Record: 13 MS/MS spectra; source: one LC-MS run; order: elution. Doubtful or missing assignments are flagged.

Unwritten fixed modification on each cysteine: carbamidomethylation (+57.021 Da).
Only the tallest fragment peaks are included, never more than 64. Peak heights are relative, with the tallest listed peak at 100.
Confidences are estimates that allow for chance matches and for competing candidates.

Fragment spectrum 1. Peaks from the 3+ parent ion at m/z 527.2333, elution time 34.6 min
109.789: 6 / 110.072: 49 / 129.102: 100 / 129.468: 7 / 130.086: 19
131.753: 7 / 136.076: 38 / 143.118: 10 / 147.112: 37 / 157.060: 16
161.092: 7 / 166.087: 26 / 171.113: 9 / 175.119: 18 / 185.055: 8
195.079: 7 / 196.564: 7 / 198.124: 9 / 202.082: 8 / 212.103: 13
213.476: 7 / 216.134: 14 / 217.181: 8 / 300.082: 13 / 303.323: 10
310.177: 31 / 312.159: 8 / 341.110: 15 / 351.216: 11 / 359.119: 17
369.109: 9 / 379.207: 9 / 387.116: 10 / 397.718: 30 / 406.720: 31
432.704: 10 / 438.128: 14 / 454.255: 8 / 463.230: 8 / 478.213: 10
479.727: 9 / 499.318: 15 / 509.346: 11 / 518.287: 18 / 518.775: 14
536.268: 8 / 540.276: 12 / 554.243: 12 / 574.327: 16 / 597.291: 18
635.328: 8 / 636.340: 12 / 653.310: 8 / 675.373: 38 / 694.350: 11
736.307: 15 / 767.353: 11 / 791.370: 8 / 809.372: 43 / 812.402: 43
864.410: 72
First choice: SD(-h2o)DSNSKPNVDEYK
Confidence: about even, 45%
Lower-ranked matches: S(-h2o)DDSNSKPNVDEYK (less likely, 30%); SDD(-h2o)SNSKPNVDEYK (less likely, 10%)
Localization is not certain.
Fragment ions (best match): 129.102 y1-H2O; 130.086 y1-NH3; 136.076 immonium Y; 147.112 y1; 157.060 a2; 185.055 b2; 300.082 b3; 310.177 y2; 359.119 a4; 369.109 b4-H2O; 387.116 b4; 432.704 y7++; 540.276 y9++; 554.243 y4; 597.291 y10++; 653.310 y5; 767.353 y6; 864.410 y7

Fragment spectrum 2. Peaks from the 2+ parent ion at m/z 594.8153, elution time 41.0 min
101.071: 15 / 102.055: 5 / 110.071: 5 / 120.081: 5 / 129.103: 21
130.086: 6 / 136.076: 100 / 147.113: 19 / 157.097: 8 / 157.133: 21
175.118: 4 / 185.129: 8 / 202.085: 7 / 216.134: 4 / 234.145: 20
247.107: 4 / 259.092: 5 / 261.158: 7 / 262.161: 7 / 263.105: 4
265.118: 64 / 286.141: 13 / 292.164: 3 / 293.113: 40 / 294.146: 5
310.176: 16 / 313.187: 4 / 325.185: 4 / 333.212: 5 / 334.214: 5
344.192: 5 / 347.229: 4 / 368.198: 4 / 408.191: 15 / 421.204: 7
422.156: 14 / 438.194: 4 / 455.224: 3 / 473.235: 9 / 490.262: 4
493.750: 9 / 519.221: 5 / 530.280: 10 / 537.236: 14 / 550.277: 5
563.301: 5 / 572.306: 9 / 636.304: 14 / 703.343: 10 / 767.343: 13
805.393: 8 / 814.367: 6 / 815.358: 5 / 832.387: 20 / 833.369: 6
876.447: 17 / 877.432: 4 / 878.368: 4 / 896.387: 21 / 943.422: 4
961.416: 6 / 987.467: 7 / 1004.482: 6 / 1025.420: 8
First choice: ALQANQTDISK
Confidence: almost certain, 99%
Lower-ranked matches: nothing close
Calculated monoisotopic mass: 1187.6146 Da | Peptide ends: one end was not made by the enzyme
Fragment ions: 101.071 immonium Q; 129.103 y1-H2O; 130.086 y1-NH3; 147.113 y1; 157.133 a2; 185.129 b2; 216.134 y2-H2O; 234.145 y2; 313.187 b3; 347.229 y3; 493.750 y9-H2O++; 563.301 y5; 876.447 y8; 987.467 y9-NH3

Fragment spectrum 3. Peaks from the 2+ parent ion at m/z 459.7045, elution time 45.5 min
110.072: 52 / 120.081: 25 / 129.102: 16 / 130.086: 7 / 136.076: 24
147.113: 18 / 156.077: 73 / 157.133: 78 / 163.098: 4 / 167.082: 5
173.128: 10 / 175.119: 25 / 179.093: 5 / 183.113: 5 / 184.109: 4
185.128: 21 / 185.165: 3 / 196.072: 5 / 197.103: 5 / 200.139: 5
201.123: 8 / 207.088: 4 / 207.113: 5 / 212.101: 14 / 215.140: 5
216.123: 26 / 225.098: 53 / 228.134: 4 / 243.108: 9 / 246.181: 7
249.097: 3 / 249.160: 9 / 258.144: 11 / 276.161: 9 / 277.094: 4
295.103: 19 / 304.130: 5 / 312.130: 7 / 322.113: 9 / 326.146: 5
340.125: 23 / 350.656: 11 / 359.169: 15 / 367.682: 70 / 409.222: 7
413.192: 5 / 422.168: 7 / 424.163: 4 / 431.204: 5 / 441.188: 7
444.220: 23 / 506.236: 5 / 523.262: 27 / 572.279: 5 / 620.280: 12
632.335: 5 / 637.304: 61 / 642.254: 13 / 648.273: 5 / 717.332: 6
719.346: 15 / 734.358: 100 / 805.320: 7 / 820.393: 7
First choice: IYGYCDK
Confidence: more likely than not, 70%
Lower-ranked matches: nothing close
Fragment ions: 129.102 y1-H2O; 130.086 y1-NH3; 136.076 immonium Y; 147.113 y1; 249.160 a2; 422.168 y3; 642.254 y5; 805.320 y6

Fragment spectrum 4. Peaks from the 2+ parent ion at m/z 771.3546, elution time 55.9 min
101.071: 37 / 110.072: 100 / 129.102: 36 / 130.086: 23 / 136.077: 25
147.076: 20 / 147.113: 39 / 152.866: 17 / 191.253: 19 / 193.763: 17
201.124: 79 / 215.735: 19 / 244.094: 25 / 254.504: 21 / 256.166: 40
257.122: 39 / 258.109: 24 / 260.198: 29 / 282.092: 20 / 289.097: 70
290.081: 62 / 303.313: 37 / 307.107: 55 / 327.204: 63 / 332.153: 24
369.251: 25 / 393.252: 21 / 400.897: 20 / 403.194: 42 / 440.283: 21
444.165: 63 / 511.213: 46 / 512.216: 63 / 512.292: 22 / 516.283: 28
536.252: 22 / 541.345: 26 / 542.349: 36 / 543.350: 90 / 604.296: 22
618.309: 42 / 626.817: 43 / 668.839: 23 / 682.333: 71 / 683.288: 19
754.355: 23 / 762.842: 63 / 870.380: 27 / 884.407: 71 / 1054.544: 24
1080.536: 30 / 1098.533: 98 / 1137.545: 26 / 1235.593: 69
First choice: DISEARPDITHQC
Confidence: more likely than not, 80%
Lower-ranked matches: nothing close
Fragment ions: 101.071 immonium Q; 110.072 immonium H; 201.124 a2; 289.097 y2-H2O; 290.081 y2-NH3; 307.107 y2; 444.165 y3; 618.309 b11++; 682.333 b12++; 762.842 parent-NH3++; 870.380 y7; 884.407 b8; 1080.536 b10-H2O; 1098.533 b10; 1235.593 b11

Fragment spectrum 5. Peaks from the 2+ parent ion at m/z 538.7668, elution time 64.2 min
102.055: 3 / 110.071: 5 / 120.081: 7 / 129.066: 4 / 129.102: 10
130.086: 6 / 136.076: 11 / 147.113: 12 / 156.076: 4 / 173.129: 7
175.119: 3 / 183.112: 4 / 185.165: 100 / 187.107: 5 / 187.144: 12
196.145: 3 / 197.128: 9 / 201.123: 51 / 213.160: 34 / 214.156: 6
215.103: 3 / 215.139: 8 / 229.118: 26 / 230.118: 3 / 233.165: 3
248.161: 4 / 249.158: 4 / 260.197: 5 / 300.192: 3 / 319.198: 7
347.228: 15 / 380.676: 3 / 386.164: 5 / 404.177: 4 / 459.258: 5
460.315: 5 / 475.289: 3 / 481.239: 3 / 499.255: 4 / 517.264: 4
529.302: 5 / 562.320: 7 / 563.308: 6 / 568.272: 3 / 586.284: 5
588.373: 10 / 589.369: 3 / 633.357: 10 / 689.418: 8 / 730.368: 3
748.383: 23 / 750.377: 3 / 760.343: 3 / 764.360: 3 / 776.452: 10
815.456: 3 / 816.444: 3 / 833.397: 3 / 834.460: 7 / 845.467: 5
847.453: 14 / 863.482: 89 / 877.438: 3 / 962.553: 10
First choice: ASAEAGDQSIK
Confidence: more likely than not, 70%
Lower-ranked matches: nothing close
Fragment ions: 102.055 immonium E; 129.102 y1-H2O; 130.086 y1-NH3; 147.113 y1; 260.197 y2; 347.228 y3; 475.289 y4

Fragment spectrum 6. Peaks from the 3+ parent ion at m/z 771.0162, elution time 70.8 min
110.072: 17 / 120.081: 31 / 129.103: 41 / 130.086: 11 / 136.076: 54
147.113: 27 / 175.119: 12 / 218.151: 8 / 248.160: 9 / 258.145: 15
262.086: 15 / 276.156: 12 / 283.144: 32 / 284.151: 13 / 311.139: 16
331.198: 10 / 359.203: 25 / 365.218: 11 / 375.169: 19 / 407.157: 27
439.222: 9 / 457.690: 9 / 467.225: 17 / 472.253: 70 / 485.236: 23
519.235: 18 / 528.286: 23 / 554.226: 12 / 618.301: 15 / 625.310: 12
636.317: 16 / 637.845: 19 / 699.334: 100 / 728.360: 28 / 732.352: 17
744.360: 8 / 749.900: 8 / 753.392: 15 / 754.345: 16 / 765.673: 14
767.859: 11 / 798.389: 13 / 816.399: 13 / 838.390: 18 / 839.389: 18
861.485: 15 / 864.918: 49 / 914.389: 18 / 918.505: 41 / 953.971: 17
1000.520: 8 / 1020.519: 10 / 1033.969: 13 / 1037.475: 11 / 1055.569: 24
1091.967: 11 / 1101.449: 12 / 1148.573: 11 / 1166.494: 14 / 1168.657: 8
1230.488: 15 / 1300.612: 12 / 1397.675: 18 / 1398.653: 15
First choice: KGEST(ph)PPHPPENLSSSFYEK
Confidence: about even, 55%
Lower-ranked matches: KGES(ph)TPPHPPENLSSSFYEK (less likely, 35%)
Localization is not certain.
Fragment ions (best match): 110.072 immonium H; 120.081 immonium F; 129.103 y1-H2O; 130.086 y1-NH3; 136.076 immonium Y; 147.113 y1; 258.145 y2-H2O; 276.156 y2; 439.222 y3; 457.690 b8++; 485.236 b5-H3PO4; 699.334 y12++; 767.859 y13++; 816.399 y14++; 864.918 y15++; 914.389 b8; 1033.969 b19-H3PO4++; 1091.967 y19++; 1300.612 y11; 1397.675 y12

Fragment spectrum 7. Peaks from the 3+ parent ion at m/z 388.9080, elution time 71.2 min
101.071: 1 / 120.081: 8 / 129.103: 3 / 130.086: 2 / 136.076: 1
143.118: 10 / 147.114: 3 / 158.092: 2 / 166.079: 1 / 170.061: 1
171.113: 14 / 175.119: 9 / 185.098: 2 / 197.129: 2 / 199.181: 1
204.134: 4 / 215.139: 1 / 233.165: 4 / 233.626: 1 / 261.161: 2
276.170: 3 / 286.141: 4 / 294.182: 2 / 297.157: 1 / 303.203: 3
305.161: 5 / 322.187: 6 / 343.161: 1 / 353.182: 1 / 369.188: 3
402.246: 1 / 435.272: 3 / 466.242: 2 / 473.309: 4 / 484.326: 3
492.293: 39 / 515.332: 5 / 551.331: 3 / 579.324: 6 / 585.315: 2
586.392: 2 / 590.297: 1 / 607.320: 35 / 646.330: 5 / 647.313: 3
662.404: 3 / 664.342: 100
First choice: PRDPLIGIVGK
Confidence: highly likely, 90%
Lower-ranked matches: nothing close
Calculated monoisotopic mass: 1163.7026 Da
Fragment ions: 129.103 y1-H2O; 130.086 y1-NH3; 147.114 y1; 185.098 b3++; 204.134 y2; 233.626 b4++; 303.203 y3; 369.188 b3; 466.242 b4; 473.309 y5; 551.331 a5; 579.324 b5; 586.392 y6

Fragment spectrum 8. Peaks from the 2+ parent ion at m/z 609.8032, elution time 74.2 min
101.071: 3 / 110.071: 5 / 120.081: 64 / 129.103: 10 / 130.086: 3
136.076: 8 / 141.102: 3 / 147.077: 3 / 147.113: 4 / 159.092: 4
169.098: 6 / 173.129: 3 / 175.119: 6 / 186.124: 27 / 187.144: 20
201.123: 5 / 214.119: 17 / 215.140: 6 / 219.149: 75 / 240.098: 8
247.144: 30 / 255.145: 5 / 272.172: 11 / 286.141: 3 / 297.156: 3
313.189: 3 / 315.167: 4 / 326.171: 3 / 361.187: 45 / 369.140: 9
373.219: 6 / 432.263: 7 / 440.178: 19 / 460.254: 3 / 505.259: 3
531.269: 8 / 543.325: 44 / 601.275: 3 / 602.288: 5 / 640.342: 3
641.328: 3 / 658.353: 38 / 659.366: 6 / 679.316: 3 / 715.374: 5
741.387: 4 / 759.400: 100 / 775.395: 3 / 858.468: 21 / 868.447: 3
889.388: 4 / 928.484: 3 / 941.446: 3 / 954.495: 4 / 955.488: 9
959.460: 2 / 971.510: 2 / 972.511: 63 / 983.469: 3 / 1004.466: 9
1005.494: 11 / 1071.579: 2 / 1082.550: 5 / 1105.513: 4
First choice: ITGGDMLPMQR
Confidence: about even, 45%
Lower-ranked matches: nothing close
Fragment ions: 101.071 immonium Q; 175.119 y1; 187.144 a2; 215.140 b2; 531.269 y4; 775.395 y6; 1004.466 y9; 1105.513 y10

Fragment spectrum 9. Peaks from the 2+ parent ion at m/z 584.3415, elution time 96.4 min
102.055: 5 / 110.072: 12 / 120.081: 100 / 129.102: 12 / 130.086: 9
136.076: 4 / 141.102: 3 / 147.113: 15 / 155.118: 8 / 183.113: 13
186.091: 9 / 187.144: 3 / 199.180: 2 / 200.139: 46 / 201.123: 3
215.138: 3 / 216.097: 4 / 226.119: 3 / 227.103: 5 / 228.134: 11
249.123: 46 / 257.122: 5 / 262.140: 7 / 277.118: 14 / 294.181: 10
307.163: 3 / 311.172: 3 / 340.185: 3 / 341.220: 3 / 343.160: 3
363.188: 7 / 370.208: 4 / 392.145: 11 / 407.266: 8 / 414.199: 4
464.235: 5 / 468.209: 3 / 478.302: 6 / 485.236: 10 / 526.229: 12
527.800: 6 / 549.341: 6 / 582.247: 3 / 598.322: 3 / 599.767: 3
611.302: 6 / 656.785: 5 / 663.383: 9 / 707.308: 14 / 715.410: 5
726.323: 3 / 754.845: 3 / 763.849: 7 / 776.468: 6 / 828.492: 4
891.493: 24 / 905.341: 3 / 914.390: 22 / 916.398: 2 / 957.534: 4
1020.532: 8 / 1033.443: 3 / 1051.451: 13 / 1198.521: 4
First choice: LPEIQDLAIR
Confidence: more likely than not, 65%
Lower-ranked matches: nothing close
Fragment ions: 102.055 immonium E; 294.181 y5++; 340.185 b3; 527.800 y9++; 715.410 y6; 828.492 y7; 957.534 y8

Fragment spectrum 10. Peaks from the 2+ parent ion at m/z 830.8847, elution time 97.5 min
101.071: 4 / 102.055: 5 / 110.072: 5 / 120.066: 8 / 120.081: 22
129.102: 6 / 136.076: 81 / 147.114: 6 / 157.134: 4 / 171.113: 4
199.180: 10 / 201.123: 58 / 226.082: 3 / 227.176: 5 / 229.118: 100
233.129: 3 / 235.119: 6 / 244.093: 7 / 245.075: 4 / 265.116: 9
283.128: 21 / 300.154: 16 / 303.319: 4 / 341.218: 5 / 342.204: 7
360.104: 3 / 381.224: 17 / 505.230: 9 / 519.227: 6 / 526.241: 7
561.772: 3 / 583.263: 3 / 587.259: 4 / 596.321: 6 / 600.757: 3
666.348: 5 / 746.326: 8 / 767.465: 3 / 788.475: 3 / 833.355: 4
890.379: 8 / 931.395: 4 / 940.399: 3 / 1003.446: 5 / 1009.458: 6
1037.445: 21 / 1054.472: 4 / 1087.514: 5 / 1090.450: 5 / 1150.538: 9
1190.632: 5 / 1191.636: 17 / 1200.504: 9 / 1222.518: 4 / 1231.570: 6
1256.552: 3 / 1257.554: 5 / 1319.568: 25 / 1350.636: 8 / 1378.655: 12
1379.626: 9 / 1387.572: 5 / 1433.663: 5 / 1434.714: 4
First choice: VELPYGAHGYSGFYT
Confidence: almost certain, 99%
Lower-ranked matches: nothing close
Calculated monoisotopic mass: 1659.7569 Da | Peptide ends: one end was not made by the enzyme
Fragment ions: 102.055 y1-H2O; 110.072 immonium H; 120.066 y1; 120.081 immonium F; 136.076 immonium Y; 201.123 a2; 229.118 b2; 265.116 y2-H2O; 283.128 y2; 342.204 b3; 526.241 int PYGAH; 583.263 int PYGAHG; 931.395 y8; 1087.514 b10; 1222.518 y11; 1231.570 b12; 1319.568 y12; 1378.655 b13

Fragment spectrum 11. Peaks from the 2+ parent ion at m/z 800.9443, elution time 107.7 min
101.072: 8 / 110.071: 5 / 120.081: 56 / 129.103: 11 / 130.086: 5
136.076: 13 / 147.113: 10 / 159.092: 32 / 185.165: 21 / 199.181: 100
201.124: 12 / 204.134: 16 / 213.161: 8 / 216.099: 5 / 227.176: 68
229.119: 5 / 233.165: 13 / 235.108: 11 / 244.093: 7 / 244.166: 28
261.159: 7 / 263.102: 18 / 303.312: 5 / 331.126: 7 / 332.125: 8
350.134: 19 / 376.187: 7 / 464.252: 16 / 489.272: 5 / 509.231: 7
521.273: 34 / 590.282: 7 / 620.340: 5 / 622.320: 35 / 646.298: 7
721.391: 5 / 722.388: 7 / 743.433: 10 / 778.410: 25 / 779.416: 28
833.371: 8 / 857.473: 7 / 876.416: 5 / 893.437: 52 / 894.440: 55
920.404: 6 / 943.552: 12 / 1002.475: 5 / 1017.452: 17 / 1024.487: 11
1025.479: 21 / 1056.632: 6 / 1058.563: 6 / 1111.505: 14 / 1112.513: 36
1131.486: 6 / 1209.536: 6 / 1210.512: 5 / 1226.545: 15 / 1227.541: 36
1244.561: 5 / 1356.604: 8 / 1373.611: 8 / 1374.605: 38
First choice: ISQDTLSIGDLTIPK
Confidence: more likely than not, 75%
Lower-ranked matches: nothing close
Fragment ions: 101.072 immonium Q; 129.103 y1-H2O; 130.086 y1-NH3; 147.113 y1; 201.124 b2; 244.166 y2; 743.433 y7; 943.552 y9; 1056.632 y10

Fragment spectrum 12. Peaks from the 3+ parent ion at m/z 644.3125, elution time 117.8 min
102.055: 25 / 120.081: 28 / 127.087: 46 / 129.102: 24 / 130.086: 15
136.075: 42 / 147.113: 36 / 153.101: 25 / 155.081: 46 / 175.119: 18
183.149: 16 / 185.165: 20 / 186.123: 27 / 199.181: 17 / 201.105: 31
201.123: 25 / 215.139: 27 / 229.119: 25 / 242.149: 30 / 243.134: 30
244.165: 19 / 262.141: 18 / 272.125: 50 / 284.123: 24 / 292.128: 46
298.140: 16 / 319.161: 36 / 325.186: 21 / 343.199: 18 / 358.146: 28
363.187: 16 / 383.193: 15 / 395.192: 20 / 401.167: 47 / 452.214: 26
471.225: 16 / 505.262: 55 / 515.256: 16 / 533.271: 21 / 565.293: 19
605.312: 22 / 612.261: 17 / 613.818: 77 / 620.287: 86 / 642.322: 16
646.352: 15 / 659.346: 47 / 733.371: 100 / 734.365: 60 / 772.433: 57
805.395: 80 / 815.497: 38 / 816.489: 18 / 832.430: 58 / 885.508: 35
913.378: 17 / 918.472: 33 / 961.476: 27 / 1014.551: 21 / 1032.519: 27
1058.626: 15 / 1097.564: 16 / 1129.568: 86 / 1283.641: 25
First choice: EGDQLSPGEVIAEIETDK selected as M+1
Confidence: highly likely, 90%
Lower-ranked matches: nothing close
Calculated monoisotopic mass: 1928.9215 Da
Fragment ions: 102.055 a1; 129.102 y1-H2O; 130.086 y1-NH3; 147.113 y1; 262.141 y2; 284.123 int PGE; 363.187 y3; 383.193 int PGEV; 565.293 y10-NH3++; 605.312 y5; 612.261 b6-H2O; 642.322 y12-NH3++; 734.365 y6; 805.395 y7; 913.378 b9; 918.472 y8; 1129.568 y10-NH3; 1283.641 y12-NH3

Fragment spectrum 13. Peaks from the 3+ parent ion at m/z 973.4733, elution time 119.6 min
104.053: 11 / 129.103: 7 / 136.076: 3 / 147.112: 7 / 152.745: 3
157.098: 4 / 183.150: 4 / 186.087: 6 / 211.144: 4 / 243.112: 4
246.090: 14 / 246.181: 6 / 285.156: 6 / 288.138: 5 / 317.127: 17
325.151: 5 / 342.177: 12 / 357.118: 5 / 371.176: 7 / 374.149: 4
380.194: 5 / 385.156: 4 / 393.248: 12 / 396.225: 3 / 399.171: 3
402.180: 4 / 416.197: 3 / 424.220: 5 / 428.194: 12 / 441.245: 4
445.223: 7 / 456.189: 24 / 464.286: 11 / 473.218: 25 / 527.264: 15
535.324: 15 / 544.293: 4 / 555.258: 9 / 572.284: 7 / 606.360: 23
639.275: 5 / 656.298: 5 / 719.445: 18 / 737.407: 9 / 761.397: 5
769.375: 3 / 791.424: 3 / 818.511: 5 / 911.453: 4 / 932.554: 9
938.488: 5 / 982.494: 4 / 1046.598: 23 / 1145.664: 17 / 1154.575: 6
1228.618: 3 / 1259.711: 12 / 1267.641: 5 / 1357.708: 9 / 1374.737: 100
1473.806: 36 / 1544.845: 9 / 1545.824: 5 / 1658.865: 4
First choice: SHM(ox)SNFLCYGNPLILSEFSGSSNVLK selected as M+1
Confidence: about even, 55%
Lower-ranked matches: nothing close
Fragment ions: 104.053 immonium M; 129.103 y1-H2O; 136.076 immonium Y; 147.112 y1; 791.424 y8; 938.488 y9; 1154.575 y11; 1267.641 y12

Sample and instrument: Enzyme: trypsin. The technique used to fragment the peptides was HCD.